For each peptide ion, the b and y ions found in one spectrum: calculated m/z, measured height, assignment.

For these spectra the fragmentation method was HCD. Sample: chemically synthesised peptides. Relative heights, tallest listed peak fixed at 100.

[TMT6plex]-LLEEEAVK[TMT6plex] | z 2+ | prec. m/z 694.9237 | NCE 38
343.254, 100.0 "b1+";
376.276, 96.0 "y1+";
456.338, 43.0 "b2+";
475.344, 28.0 "y2+";
546.381, 33.0 "y3+";
585.381, 42.0 "b3+";
675.424, 22.0 "y4+";
714.424, 27.0 "b4+";
804.466, 23.0 "y5+";
843.466, 37.0 "b5+";
914.503, 37.0 "b6+";
933.509, 22.0 "y6+";
1013.572, 18.0 "b7+";
1046.593, 23.0 "y7+"

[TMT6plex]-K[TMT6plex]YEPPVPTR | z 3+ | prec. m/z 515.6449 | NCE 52
175.119, 94.0 "y1+";
276.167, 6.0 "y2+";
294.218, 44.0 "b1++";
333.700, 1.0 "y6++";
373.219, 49.0 "y3+";
375.749, 43.0 "b2++";
440.271, 100.0 "b3++";
472.288, 6.0 "y4+";
488.797, 59.0 "b4++";
537.323, 2.0 "b5++";
569.341, 25.0 "y5+";
587.428, 16.0 "b1+";
666.393, 54.0 "y6+";
750.491, 3.0 "b2+";
795.436, 2.0 "y7+";
879.534, 2.0 "b3+";
958.499, 1.0 "y8+"

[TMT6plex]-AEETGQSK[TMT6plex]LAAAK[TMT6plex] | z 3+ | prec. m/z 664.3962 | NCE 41
301.207, 54.0 "b1+";
376.276, 86.0 "y1+";
430.250, 54.0 "b2+";
447.313, 73.0 "y2+";
518.350, 75.0 "y3+";
530.368, 12.0 "y6++";
559.292, 58.0 "b3+";
573.884, 25.0 "y7++";
589.387, 100.0 "y4+";
645.359, 66.0 "b8++";
660.340, 30.0 "b4+";
666.424, 16.0 "y9++";
701.901, 55.0 "b9++";
702.471, 61.0 "y5+";
716.948, 16.0 "y10++";
717.362, 15.0 "b5+";
737.419, 51.0 "b10++";
772.938, 40.0 "b11++";
781.469, 25.0 "y11++";
808.456, 12.0 "b12++";
845.420, 53.0 "b6+";
845.991, 23.0 "y12++";
932.452, 41.0 "b7+";
1146.761, 12.0 "y7+"

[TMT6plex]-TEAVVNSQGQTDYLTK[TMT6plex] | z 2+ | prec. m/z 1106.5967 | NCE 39
331.218, 19.0 "b1+";
376.276, 43.0 "y1+";
460.260, 63.0 "b2+";
477.323, 47.0 "y2+";
531.298, 100.0 "b3+";
590.407, 21.0 "y3+";
630.366, 88.0 "b4+";
729.434, 39.0 "b5+";
753.471, 38.0 "y4+";
843.477, 18.0 "b6+";
868.498, 8.0 "y5+";
930.509, 7.0 "b7+";
969.545, 9.0 "y6+";
1058.568, 4.0 "b8+";
1115.589, 4.0 "b9+";
1154.625, 7.0 "y8+";
1243.648, 3.0 "b10+";
1369.716, 3.0 "y10+";
1459.723, 3.0 "b12+";
1483.759, 3.0 "y11+";
1582.827, 2.0 "y12+"

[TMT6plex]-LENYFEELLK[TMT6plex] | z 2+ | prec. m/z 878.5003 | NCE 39
343.254, 50.0 "b1+";
376.276, 100.0 "y1+";
472.297, 44.0 "b2+";
489.360, 51.0 "y2+";
586.340, 53.0 "b3+";
602.444, 25.0 "y3+";
731.486, 24.0 "y4+";
749.403, 24.0 "b4+";
860.529, 19.0 "y5+";
896.472, 17.0 "b5+";
1007.597, 24.0 "y6+";
1025.514, 31.0 "b6+";
1154.557, 29.0 "b7+";
1170.661, 14.0 "y7+";
1267.641, 28.0 "b8+";
1284.704, 12.0 "y8+";
1413.746, 17.0 "y9+"

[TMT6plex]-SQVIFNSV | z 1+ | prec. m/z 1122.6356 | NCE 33
317.202, 13.0 "b1+";
445.261, 57.0 "b2+";
544.329, 100.0 "b3+";
657.413, 84.0 "b4+";
804.482, 32.0 "b5+";
918.525, 24.0 "b6+";
1005.557, 9.0 "b7+"

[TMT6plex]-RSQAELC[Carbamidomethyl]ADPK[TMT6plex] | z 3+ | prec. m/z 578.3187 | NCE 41
193.639, 1.0 "b1++";
237.168, 10.0 "y2++";
301.185, 6.0 "b3++";
336.703, 4.0 "b4++";
376.276, 23.0 "y1+";
386.271, 3.0 "b1+";
401.224, 37.0 "b5++";
457.766, 8.0 "b6++";
473.328, 100.0 "y2+";
537.782, 11.0 "b7++";
573.300, 5.0 "b8++";
588.355, 5.0 "y3+";
601.362, 2.0 "b3+";
630.814, 22.0 "b9++";
659.393, 4.0 "y4+";
672.399, 2.0 "b4+";
801.442, 17.0 "b5+";
819.423, 3.0 "y5+";
914.526, 5.0 "b6+";
1260.646, 10.0 "y9+"

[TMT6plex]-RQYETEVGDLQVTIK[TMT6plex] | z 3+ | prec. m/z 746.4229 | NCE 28
376.276, 32.0 "y1+";
386.271, 1.0 "b1+";
403.722, 4.0 "b4++";
454.245, 1.0 "b5++";
489.360, 21.0 "y2+";
518.767, 16.0 "b6++";
568.301, 10.0 "b7++";
590.407, 58.0 "y3+";
596.812, 6.0 "b8++";
654.325, 100.0 "b9++";
689.476, 34.0 "y4+";
710.867, 28.0 "b10++";
774.896, 68.0 "b11++";
806.436, 1.0 "b4+";
817.534, 13.0 "y5+";
824.431, 18.0 "b12++";
874.954, 6.0 "b13++";
930.619, 9.0 "y6+";
1036.526, 3.0 "b6+";
1102.667, 3.0 "y8+";
1135.594, 1.0 "b7+";
1192.616, 1.0 "b8+";
1307.643, 5.0 "b9+";
1420.727, 2.0 "b10+";
1548.786, 1.0 "b11+"

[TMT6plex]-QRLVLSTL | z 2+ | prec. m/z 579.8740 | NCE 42
132.102, 40.7 "y1+";
233.150, 61.6 "y2+";
358.229, 7.0 "b1+";
363.745, 100.0 "b4++";
420.287, 68.6 "b5++";
463.803, 51.2 "b6++";
514.330, 32.6 "b2+";
627.414, 33.7 "b3+";
726.482, 57.0 "b4+";
839.566, 20.9 "b5+";
926.598, 10.5 "b6+"

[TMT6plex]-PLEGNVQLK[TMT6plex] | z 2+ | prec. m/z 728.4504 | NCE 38
327.223, 7.0 "b1+";
376.276, 100.0 "y1+";
440.307, 49.0 "b2+";
489.360, 59.0 "y2+";
569.350, 71.0 "b3+";
617.418, 58.0 "y3+";
626.371, 17.0 "b4+";
716.487, 22.0 "y4+";
740.414, 67.0 "b5+";
830.530, 11.0 "y5+";
839.482, 44.0 "b6+";
887.551, 51.0 "y6+";
967.541, 49.0 "b7+";
1016.594, 25.0 "y7+";
1080.625, 20.0 "b8+";
1129.678, 11.0 "y8+"

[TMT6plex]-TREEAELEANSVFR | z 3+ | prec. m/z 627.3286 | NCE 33
175.119, 60.0 "y1+";
244.163, 5.0 "b2++";
308.684, 14.0 "b3++";
322.187, 12.0 "y2+";
373.206, 48.0 "b4++";
408.724, 10.0 "b5++";
421.256, 5.0 "y3+";
473.246, 99.0 "b6++";
508.288, 22.0 "y4+";
529.788, 39.0 "b7++";
594.309, 100.0 "b8++";
622.331, 46.0 "y5+";
629.827, 57.0 "b9++";
686.849, 70.0 "b10++";
693.368, 77.0 "y6+";
730.365, 86.0 "b11++";
745.404, 3.0 "b4+";
779.899, 24.0 "b12++";
822.410, 73.0 "y7+";
853.433, 20.0 "b13++";
935.495, 47.0 "y8+";
945.484, 20.0 "b6+";
1058.568, 4.0 "b7+";
1064.537, 12.0 "y9+";
1135.574, 19.0 "y10+";
1258.648, 4.0 "b9+";
1264.617, 8.0 "y11+"

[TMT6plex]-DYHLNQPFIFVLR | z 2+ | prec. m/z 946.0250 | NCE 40
175.119, 59.0 "y1+";
288.203, 6.0 "y2+";
345.197, 100.0 "b1+";
387.271, 5.0 "y3+";
500.756, 29.0 "b6++";
508.260, 25.0 "b2+";
534.340, 9.0 "y4+";
549.282, 7.0 "b7++";
622.817, 11.0 "b8++";
645.319, 30.0 "b3+";
758.403, 11.0 "b4+";
872.446, 12.0 "b5+";
891.545, 18.0 "y7+";
1000.505, 10.0 "b6+";
1019.604, 6.0 "y8+";
1133.647, 11.0 "y9+";
1246.731, 14.0 "y10+";
1383.790, 5.0 "y11+";
1546.853, 7.0 "y12+"